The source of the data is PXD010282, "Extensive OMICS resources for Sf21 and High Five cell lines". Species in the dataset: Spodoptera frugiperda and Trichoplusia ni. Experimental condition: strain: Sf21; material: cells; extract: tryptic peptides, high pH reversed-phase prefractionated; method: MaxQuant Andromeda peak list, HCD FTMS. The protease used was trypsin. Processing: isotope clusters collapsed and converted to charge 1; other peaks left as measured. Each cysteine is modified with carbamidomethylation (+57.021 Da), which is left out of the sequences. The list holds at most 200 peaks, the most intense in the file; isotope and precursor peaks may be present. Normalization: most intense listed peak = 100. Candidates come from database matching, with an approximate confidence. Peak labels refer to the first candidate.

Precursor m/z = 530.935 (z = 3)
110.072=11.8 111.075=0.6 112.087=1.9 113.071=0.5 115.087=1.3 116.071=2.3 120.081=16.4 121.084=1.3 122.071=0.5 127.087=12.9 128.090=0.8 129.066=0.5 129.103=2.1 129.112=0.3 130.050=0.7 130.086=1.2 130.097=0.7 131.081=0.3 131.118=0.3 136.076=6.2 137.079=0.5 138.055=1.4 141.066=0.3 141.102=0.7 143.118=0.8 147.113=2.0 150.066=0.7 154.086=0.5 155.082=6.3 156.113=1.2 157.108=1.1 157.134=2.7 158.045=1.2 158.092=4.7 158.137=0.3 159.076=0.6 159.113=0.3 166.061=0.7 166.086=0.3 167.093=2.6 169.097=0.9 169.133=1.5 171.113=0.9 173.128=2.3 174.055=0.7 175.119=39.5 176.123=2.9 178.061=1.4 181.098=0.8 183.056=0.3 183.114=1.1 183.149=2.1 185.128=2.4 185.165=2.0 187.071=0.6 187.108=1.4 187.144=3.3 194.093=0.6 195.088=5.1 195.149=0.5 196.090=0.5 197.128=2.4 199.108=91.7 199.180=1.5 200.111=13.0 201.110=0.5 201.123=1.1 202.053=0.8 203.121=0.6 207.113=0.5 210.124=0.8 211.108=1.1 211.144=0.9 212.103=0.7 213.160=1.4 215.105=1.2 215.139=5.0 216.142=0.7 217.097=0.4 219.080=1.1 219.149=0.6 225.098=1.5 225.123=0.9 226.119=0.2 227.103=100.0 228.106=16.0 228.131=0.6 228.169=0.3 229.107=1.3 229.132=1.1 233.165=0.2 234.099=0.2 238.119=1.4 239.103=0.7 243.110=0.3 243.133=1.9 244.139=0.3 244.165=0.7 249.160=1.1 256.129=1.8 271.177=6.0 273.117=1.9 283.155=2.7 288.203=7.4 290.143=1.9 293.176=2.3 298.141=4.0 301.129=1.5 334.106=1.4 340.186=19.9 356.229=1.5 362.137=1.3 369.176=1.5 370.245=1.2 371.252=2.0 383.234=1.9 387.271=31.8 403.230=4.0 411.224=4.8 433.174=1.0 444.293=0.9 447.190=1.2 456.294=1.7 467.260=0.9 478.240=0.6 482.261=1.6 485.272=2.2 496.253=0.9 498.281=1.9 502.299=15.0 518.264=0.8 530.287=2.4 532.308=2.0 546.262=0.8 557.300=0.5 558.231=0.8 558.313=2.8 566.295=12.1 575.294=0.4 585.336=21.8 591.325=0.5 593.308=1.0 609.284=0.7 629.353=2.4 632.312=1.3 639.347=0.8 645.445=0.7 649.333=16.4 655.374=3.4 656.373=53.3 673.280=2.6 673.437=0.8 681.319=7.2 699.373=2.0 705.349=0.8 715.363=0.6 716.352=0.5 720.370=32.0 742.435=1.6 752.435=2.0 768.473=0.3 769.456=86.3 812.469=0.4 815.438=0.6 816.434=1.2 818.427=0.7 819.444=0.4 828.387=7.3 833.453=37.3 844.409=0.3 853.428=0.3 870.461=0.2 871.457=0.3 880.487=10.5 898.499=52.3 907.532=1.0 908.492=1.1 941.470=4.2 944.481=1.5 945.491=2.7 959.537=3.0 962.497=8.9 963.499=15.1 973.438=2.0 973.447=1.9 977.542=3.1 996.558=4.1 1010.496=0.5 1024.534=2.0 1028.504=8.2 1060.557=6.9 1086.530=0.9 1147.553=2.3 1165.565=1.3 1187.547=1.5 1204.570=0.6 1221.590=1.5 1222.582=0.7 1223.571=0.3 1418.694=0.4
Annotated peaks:
175.119: y1
120.081: immonium F
127.087: a2
566.295: y4
110.072: immonium H
1028.504: y8
828.387: y6
681.319: y5
155.082: b2
136.076: immonium Y
158.092: y1-NH3
941.470: y7
403.230: y3
176.123: y1 M+1
1147.553: y9-H2O
273.117: y2-NH3
112.087: immonium R-NH3
290.143: y2
256.129: b3
238.119: b3-H2O
1165.565: y9
632.312: b7-H2O
121.084: immonium F M+1
157.108: y1-H2O
128.090: a2 M+1
111.075: immonium H M+1
228.131: a3
1204.570: y10-H2O
1010.496: y8-H2O
137.079: immonium Y M+1
1418.694: y12-H2O
129.112: immonium R
Proposed peptides:
1) GPTLGHSLFDYIDR, 99%
Theoretical neutral mass: 1589.7838 Da
Neutral mass: 1589.783 Da
Order not fixed by the main ion series: G1-P2, L4-G5